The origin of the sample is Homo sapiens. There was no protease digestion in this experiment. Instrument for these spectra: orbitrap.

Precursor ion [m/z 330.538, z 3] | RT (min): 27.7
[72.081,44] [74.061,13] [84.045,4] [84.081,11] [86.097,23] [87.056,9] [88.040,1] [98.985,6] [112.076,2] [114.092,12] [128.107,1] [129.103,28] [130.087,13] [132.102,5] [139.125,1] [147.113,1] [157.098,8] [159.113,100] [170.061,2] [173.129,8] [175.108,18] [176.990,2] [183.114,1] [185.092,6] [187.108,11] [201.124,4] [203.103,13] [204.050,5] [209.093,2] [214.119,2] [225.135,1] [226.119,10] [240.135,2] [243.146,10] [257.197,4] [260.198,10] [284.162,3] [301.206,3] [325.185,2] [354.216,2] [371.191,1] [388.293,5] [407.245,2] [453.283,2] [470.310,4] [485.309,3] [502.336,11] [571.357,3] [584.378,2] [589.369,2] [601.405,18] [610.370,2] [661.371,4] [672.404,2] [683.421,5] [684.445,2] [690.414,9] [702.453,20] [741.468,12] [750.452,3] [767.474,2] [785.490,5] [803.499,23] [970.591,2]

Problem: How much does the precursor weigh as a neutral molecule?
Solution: Neutral mass: 988.592 Da; formula: (m/z − 1.00728) × 3.

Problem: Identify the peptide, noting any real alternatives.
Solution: SVTTVNKKL (secure, 99%)

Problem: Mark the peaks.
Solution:
imm. V 72.081
imm. T 74.061
imm. K-NH3 84.081
imm. L/I 86.097
imm. N 87.056
y(1)-H2O 114.092
y(1) 132.102
a(2) 159.113
internal VT-CO 173.129
internal TT-CO 175.108
internal VT-H2O 183.114
internal TT-H2O 185.092
b(2) 187.108
internal VT 201.124
internal TT 203.103
internal VN 214.119
internal NK 243.146
internal KK 257.197
y(2) 260.198
y(5)++ 301.206
b(4)-H2O 371.191
y(3) 388.293
internal VNKK 470.310
y(4)-NH3 485.309
y(4) 502.336
y(5)-NH3 584.378
y(5) 601.405
y(6)-H2O 684.445
y(6) 702.453
y(7)-H2O 785.490
y(7) 803.499

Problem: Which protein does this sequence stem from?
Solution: PWWP domain-containing protein 2A (PWWP2A, Q96N64), residues 357 to 365.

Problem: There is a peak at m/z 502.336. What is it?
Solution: Identity of m/z 502.336: y(4) - the last 4 residues (NKKL), charge 1+.